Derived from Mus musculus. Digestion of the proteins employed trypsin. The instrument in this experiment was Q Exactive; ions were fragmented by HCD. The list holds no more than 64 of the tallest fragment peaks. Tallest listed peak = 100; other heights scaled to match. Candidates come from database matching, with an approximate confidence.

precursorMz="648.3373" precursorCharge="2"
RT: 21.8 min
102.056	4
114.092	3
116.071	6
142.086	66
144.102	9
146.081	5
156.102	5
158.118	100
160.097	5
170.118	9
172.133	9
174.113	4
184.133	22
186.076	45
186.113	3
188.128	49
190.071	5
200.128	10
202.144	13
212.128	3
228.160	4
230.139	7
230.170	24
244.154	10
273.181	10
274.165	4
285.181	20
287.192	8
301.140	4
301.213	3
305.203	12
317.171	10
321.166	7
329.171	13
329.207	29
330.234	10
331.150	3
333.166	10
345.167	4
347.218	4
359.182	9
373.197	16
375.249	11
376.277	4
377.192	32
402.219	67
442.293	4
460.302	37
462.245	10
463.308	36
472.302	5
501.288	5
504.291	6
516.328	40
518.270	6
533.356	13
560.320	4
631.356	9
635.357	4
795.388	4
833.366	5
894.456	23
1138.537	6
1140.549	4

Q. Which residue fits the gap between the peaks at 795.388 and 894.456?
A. The separation is 99.068, consistent with valine (V) at residue mass 99.068.

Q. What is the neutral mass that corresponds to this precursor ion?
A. Multiplying (m/z − 1.00728) by 2 gives a neutral mass of 1294.660 Da.

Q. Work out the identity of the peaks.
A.
230.170,tag ion
287.192,b1
376.277,y1
402.219,b2
463.308,y2
501.288,b3
560.320,y3-18
635.357,y4
795.388,y5
833.366,b6
894.456,y6

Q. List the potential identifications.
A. (tmt)-GN(deam)VC(cam)GDSK(tmt) (confidence 0.99)

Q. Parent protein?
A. Elongation factor 1-alpha 2 (Eef1a2, P62631), residues 323 to 330.

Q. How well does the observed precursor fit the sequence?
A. The calculated m/z is 648.3369, so the error is +0.6 ppm.